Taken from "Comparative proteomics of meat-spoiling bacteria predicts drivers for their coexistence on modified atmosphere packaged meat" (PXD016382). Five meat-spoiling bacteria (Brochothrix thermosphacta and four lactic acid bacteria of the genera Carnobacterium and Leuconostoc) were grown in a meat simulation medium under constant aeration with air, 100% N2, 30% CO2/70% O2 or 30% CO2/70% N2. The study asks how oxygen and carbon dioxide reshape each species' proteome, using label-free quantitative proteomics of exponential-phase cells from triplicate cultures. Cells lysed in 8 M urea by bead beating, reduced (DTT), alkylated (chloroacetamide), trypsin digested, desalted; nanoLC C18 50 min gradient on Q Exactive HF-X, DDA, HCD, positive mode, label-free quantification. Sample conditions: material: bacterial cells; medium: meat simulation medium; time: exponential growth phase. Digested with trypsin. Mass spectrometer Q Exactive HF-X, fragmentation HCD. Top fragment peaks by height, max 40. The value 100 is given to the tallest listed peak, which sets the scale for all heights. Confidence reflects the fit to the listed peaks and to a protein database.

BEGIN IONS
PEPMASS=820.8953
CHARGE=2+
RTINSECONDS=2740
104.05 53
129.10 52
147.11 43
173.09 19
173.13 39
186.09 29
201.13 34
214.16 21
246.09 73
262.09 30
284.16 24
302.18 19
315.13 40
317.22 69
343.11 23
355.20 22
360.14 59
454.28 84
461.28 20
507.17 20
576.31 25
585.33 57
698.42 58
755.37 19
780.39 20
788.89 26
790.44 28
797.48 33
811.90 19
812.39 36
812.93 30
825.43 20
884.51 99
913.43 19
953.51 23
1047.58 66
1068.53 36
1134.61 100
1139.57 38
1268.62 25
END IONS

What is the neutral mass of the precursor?
The value is 1639.776 Da, the product of (m/z − 1.00728) and 2.

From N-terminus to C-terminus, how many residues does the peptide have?
Number of residues: 14.

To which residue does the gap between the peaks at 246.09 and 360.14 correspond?
The separation is 114.05, consistent with asparagine (N) at residue mass 114.04.

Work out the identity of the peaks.
104.05 is imm. M; 129.10 is y1-18; 147.11 is y1; 246.09 is b2; 262.09 is int(NM[Oxidation]); 317.22 is y3; 343.11 is b3-17; 360.14 is b3; 454.28 is y4; 507.17 is b4; 585.33 is y5; 755.37 is y13^2; 788.89 is precursor-64^2; 797.48 is y7; 884.51 is y8; 1047.58 is y9; 1134.61 is y10

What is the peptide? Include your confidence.
1) MNNM[Oxidation]SYSVLMHGLK (near certain, 99%)
Likely interfering peptide: SLTAEADYTIDVQSK (2+), giving 201.13 is b2; 302.18 is b3; 461.28 is y4; 576.31 is y5; 790.44 is y7; 953.51 is y8; 1068.53 is y9; 1139.57 is y10; 1268.62 is y11